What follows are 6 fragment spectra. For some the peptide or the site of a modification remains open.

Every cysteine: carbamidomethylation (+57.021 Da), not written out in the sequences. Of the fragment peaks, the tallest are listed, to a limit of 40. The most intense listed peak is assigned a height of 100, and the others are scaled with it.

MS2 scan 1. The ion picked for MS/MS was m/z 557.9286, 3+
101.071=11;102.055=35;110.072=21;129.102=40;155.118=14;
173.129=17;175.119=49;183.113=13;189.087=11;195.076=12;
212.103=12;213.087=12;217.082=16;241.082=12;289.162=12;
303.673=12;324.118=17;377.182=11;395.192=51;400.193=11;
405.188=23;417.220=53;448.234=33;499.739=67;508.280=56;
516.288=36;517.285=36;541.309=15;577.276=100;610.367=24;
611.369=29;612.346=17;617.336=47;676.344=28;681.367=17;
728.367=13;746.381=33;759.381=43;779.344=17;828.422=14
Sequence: TRLS[+79.9663]TASEETVQNR, tentative; else T[+79.9663]RLSTASEETVQNR, doubtful; else TRLST[+79.9663]ASEETVQNR, doubtful; else TRLSTAS[+79.9663]EETVQNR, doubtful
The doubt is over which residue is modified.
Peak identities (first sequence): 417.220 -> y3+, 175.119 -> y1+, 617.336 -> y5+, 516.288 -> y4+, 102.055 -> Imm-E, 746.381 -> y6+, 612.346 -> b6-H3PO4+, 779.344 -> b7-H2O+, 541.309 -> b5-H3PO4+, 828.422 -> b8-H3PO4+, 728.367 -> y6-H2O+, 289.162 -> y2+, 101.071 -> Imm-Q, 400.193 -> y3-NH3+

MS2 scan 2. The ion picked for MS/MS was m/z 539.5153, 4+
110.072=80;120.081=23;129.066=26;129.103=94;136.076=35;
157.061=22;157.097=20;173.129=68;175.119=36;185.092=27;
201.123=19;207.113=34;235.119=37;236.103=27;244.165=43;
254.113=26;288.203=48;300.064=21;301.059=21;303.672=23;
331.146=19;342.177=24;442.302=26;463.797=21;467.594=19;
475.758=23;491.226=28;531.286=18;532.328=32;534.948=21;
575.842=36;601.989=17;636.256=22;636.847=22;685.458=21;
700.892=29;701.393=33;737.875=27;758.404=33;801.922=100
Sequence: none found

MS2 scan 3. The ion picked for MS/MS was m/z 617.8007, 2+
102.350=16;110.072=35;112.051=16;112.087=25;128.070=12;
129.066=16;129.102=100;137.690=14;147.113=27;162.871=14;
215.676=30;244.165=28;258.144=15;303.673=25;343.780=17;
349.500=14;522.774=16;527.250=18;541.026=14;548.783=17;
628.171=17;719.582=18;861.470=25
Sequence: not identified

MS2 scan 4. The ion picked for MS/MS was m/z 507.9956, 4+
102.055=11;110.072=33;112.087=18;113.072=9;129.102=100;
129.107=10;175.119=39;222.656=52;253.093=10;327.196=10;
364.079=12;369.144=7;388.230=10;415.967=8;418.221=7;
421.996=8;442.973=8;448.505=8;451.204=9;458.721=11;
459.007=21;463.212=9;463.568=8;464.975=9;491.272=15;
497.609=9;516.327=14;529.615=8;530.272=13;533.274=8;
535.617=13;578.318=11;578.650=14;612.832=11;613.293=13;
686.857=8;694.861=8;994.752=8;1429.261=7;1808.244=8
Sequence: no confident match

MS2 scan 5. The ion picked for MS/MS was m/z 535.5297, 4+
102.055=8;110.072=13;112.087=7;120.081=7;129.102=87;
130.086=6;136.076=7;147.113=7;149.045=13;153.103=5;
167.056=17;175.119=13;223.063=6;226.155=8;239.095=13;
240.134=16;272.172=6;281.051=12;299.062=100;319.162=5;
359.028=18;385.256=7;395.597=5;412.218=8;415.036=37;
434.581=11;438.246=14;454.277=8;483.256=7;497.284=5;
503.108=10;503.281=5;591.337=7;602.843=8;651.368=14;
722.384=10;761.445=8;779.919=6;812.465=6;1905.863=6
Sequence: unknown

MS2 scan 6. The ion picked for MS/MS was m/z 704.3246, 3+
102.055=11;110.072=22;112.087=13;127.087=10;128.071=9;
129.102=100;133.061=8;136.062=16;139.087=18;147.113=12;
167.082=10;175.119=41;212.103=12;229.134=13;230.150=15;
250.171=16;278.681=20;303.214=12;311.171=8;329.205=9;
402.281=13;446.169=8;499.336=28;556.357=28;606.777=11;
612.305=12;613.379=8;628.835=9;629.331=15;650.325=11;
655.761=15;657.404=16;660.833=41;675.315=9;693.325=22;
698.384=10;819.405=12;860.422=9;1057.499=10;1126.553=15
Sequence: unassigned

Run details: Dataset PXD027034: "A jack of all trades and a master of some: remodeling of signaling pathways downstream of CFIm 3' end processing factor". Taxonomy: Homo sapiens. Mass spectrometer: Q Exactive HF.